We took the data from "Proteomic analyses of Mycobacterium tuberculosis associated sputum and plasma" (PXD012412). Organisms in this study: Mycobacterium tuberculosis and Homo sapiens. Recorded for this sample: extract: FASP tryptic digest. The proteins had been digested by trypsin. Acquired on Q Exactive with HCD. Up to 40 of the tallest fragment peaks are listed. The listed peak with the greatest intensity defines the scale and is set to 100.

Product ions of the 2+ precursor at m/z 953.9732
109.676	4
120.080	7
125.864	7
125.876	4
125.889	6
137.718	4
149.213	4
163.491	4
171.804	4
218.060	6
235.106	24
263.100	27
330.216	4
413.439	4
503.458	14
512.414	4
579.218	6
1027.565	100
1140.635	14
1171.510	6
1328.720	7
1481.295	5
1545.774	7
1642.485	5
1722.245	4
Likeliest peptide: DFVNCSTLPALNLASWR
Confidence in the match: highly likely, 90%
Modified residues: none
Calculated monoisotopic mass: 1905.9407 Da
Intensity explained: 71%
Backbone bonds with an ion: 5 of 16
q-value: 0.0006
Protein match: Myeloperoxidase (MPO, P05164)
Residues: 726-742
Protein's organism: Homo sapiens
Precursor neutral mass: 1905.932 Da
Assigned peaks: 120.080 immonium F, 218.060 internal NC, 235.106 a2, 263.100 b2, 579.218 b5, 1027.565 y9, 1140.635 y10, 1328.720 y12, 1545.774 y14